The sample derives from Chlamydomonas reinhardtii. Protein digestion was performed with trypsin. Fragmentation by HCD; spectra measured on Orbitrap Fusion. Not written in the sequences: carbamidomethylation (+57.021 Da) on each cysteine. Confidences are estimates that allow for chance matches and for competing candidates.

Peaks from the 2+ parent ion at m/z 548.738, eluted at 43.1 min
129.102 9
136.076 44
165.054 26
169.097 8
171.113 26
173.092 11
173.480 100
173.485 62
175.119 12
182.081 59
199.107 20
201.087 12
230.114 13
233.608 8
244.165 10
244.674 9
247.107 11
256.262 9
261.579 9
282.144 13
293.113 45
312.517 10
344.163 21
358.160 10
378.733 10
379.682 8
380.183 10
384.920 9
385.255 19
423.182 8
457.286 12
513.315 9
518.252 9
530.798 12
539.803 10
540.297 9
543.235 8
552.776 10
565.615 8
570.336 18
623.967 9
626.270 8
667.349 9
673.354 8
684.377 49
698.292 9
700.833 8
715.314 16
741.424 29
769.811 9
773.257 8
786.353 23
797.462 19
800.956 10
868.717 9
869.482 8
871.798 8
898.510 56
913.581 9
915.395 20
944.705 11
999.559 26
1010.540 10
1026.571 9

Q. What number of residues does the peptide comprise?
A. Number of residues: 10.

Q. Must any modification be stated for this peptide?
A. No, there is none to report.

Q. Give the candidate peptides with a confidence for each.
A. ATGHSNFAEY [firm, 99%]

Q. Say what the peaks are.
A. 136.076 = immonium Y, 173.092 = b2, 182.081 = y1, 230.114 = b3, 293.113 = y2-H2O, 358.160 = b7++, 698.292 = b7-NH3, 715.314 = b7, 786.353 = b8, 915.395 = b9

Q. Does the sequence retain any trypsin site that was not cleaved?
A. Missed sites: 0.

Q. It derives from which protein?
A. Ubiquitin thioesterase OTU (CHLRE_09g409050v5, A0A2K3DFG9), residues 402 to 411.